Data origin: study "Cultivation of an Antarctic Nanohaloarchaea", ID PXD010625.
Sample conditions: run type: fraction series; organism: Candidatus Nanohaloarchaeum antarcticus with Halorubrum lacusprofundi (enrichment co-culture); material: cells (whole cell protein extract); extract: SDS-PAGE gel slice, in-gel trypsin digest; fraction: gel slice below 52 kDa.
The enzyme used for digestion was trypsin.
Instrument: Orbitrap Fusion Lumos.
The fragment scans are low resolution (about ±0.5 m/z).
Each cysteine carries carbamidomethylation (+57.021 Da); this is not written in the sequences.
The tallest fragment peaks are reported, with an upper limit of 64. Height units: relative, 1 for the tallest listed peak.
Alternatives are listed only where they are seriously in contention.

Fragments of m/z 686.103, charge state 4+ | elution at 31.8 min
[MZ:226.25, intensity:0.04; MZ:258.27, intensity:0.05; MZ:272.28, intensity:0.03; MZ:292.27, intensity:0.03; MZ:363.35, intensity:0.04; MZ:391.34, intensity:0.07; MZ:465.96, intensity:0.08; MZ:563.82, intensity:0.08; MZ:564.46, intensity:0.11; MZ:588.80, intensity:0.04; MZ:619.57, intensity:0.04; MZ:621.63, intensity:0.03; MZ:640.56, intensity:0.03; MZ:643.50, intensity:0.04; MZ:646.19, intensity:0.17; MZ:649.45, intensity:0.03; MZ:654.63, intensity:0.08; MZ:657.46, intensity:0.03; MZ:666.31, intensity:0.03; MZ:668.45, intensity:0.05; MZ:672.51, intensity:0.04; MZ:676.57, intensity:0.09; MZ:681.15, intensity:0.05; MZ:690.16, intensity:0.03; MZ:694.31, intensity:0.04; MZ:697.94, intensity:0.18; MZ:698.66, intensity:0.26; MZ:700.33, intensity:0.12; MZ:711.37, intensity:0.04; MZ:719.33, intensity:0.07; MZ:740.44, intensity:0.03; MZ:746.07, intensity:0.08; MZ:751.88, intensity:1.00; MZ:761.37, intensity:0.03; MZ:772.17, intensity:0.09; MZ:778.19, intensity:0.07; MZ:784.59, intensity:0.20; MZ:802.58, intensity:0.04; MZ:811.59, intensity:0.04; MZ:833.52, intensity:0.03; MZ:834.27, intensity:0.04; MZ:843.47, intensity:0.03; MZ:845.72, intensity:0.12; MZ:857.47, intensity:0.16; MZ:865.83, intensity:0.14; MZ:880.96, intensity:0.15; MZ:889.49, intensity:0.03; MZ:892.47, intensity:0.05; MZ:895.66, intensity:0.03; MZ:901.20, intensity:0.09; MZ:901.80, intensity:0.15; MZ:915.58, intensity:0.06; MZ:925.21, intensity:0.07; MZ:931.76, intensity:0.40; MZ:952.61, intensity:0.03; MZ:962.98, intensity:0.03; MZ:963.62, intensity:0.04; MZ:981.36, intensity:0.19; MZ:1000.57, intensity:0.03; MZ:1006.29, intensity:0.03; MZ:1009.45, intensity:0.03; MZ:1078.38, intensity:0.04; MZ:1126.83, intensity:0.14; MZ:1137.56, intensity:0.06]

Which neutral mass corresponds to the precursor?
2740.383 Da [(m/z − 1.00728) × 4].

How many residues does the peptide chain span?
27 amino acid residues.

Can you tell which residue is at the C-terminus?
The residue is arginine (R).

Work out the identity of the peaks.
y7 657.46
y14²⁺ 698.66
y15²⁺ +F 772.17
y16²⁺ +F 845.72
y17²⁺ +A 880.96
y18²⁺ +T 931.76
y19²⁺ +V 981.36
y20³⁺ +H 700.33
y21²⁺ +G 1078.38
y22²⁺ +P 1126.83
y22³⁺ 751.88
y23³⁺ +V 784.59
y25³⁺ +AF 857.47
b4 391.34
y13-H2O²⁺ 646.19
b3-H2O 226.25
b10-H2O 963.62

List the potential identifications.
ATAFVPGHVTAFFSAHSAERPVAAGSR - 99%

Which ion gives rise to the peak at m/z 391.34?
The annotation at m/z 391.34 is b4, which stands for the first 4 residues (ATAF), charge 1+.